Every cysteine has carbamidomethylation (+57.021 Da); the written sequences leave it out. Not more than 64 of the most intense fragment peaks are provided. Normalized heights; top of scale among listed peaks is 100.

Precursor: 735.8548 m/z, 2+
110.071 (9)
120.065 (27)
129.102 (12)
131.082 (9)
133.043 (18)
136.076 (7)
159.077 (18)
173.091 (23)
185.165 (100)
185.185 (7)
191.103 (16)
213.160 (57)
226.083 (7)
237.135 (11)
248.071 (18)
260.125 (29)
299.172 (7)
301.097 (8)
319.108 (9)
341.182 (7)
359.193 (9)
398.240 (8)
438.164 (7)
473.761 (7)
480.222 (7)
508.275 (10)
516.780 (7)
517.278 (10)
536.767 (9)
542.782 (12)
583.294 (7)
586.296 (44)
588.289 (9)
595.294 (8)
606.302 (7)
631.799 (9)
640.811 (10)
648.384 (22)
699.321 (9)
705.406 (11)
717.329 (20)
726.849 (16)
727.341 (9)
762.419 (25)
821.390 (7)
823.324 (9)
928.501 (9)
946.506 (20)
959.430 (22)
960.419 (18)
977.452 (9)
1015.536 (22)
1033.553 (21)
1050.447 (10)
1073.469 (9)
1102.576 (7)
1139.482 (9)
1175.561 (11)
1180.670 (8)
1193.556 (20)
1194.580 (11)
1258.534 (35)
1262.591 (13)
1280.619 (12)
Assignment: VLGQLHGGPSSCSAT [very strong, 99%]
Modified residues: only the fixed ones
Formula: C60H99N19O22S
Calculated monoisotopic mass: 1469.6933 Da
Matched intensity: 70%
Bonds covered: 10 of 14
Order not shown by the fragments: V1-L2, G3-Q4, L5-H6, P9-S10
Explained peaks: 110.071 [imm. H]; 120.065 [y1+]; 131.082 [internal SA-CO]; 133.043 [imm. C(cam)]; 159.077 [internal SA]; 173.091 [y2-H2O+]; 185.165 [a2+]; 191.103 [y2+]; 213.160 [b2+]; 248.071 [internal SC]; 260.125 [y3-H2O+]; 299.172 [internal LGQ]; 301.097 [internal CSA-H2O]; 319.108 [internal CSA]; 398.240 [b4+]; 438.164 [y4+]; 473.761 [b10++]; 508.275 [b11-H2O++]; 517.278 [b11++]; 588.289 [b12-H2O++]; 631.799 [b13-H2O++]; 640.811 [b13++]; 648.384 [b6+]; 705.406 [b7+]; 726.849 [p-H2O++]; 727.341 [p-NH3++]; 762.419 [b8+]; 823.324 [y9+]; 928.501 [b10-H2O+]; 946.506 [b10+]; 1015.536 [b11-H2O+]; 1033.553 [b11+]; 1073.469 [y11+]; 1175.561 [b12-H2O+]; 1193.556 [b12+]; 1258.534 [y13+]; 1262.591 [b13-H2O+]; 1280.619 [b13+]

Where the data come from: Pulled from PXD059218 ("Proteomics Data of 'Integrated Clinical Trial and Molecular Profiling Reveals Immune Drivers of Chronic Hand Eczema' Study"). organism=Homo sapiens. The sample: material: skin. The digesting enzyme was trypsin. The instrument was Orbitrap Exploris 480, and the fragmentation method was HCD.